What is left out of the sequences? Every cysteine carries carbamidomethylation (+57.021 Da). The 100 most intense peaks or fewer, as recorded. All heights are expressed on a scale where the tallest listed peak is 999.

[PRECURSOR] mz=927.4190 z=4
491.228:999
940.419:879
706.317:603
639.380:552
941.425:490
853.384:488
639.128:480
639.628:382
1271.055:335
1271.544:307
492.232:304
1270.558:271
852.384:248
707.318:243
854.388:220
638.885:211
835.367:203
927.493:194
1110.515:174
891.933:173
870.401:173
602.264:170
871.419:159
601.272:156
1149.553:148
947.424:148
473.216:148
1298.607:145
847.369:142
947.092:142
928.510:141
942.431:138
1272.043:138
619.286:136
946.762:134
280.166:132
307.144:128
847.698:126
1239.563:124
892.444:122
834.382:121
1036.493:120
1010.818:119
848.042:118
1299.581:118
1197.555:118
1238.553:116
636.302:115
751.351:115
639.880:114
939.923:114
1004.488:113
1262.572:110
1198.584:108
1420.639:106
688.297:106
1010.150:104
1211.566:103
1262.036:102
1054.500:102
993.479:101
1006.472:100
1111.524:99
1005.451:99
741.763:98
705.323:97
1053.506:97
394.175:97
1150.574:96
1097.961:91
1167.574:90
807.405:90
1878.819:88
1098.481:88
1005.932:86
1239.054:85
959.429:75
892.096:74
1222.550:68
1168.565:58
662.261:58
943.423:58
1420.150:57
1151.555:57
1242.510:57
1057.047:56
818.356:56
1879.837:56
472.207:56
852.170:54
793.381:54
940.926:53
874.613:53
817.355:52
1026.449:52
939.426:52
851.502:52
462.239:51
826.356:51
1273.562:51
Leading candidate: SSSLNFSFPSLPTM[Oxidation]GQMPGHSSDTSGLSFSQPSCK
ID confidence: 70%
Alternative assignments: SSSLNFSFPSLPTMGQM[Oxidation]PGHSSDTSGLSFSQPSCK, 25%
Protein match: Cyclin-T1 (CCNT1, O60563) | Protein positions: 597-631 | Organism: Homo sapiens
Fragment matches, assuming the first: 307.144 y2, 394.175 y3, 491.228 y4, 619.286 y5, 706.317 y6, 853.384 y7, 940.419 y8, 1053.506 y9, 1110.515 y10, 1197.555 y11, 1298.607 y12, 1878.819 y18, 939.923 y18^2+, 1005.451 y19^2+, 1097.961 y21^2+, 1270.558 y24^2+, 847.369 y24^3+, 636.302 b6, 870.401 b8, 1054.500 b10, 1167.574 b11, 473.216 y4-18, 601.272 y5-18, 602.264 y5-17, 688.297 y6-18, 835.367 y7-18, 1238.553 y24-64^2+, 1262.036 y24-17^2+, 472.207 b5-17, 705.323 b7-18, 852.384 b8-18, 1036.493 b10-18, 1149.553 b11-18, 462.239 internal-SLNF, 662.261 internal-PTM[Oxidation]GQM, 492.232 y4 13C, 707.318 y6 13C, 847.698 y24^3+ 13C, 854.388 y7 13C, 941.425 y8 13C, 942.431 y8 13C2, 1111.524 y10 13C, 1239.054 y24-64^2+ 13C, 1239.563 y24-64^2+ 13C2, 1271.055 y24^2+ 13C, 1879.837 y18 13C

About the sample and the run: The sample analysed here came from Homo sapiens. The study identifies SUMO-2 target proteins whose SUMOylation changes under replication stress in human cells. U2OS cells expressing His10-SUMO-2 were treated with hydroxyurea for 0, 2 or 24 hours, with parental U2OS cells as purification control, in five biological replicates; a site-specific approach mapped SUMO-2 acceptor lysines. Sample details: strain: U2OS; treatment: untreated; time: 0 h; extract: His10-SUMO-2 conjugate purification (denaturing). The proteins had been digested by trypsin. The fragments were produced by HCD.